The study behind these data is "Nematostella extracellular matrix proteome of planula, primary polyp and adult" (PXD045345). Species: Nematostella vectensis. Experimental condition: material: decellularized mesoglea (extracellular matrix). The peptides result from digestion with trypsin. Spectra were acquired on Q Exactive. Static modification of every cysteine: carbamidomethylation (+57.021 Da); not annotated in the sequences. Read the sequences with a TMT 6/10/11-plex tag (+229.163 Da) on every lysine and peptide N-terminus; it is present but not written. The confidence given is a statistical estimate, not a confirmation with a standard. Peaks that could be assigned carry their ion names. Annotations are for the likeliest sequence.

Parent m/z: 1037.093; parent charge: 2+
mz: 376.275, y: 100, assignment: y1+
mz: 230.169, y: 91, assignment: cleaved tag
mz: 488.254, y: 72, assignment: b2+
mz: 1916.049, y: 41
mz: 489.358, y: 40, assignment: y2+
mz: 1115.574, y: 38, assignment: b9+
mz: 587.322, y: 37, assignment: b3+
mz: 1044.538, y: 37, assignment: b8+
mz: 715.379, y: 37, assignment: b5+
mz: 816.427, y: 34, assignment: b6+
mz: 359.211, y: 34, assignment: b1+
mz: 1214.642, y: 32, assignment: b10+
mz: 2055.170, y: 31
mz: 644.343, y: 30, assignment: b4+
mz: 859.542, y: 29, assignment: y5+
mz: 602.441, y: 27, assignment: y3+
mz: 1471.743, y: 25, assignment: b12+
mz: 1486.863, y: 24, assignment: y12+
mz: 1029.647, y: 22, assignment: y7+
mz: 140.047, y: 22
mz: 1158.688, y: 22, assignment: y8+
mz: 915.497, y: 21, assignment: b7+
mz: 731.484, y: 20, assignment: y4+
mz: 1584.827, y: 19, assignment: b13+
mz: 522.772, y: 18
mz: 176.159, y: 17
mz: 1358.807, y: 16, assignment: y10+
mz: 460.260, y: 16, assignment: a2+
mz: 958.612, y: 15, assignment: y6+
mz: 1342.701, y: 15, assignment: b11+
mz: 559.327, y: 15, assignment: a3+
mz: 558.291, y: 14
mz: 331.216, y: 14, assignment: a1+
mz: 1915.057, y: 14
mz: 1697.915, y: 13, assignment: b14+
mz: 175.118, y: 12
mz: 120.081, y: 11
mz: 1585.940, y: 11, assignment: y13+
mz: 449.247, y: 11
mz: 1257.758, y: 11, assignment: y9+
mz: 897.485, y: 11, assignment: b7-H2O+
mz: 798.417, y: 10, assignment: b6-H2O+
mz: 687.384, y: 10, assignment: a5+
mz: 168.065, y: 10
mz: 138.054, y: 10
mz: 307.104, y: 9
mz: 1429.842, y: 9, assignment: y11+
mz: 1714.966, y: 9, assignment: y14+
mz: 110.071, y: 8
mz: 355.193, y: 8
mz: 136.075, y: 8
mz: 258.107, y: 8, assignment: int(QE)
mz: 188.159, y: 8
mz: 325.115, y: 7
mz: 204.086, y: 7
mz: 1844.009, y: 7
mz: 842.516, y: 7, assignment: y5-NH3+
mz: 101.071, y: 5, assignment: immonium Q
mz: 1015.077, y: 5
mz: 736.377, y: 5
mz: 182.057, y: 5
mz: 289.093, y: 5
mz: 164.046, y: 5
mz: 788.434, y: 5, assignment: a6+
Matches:
1. EEVGATVEAVQELIK: 0.99
Chemical formula: C86[13C]8H159N19[15N]2O30
Intensity explained: 77%
Cleavages seen: 14 of 14
Protein: Spectrin beta chain (NEMVEDRAFT_v1g165235, A7S1C0)
Species: Nematostella vectensis
Measured neutral mass: 2072.171 Da
Residues the ladder does not order: none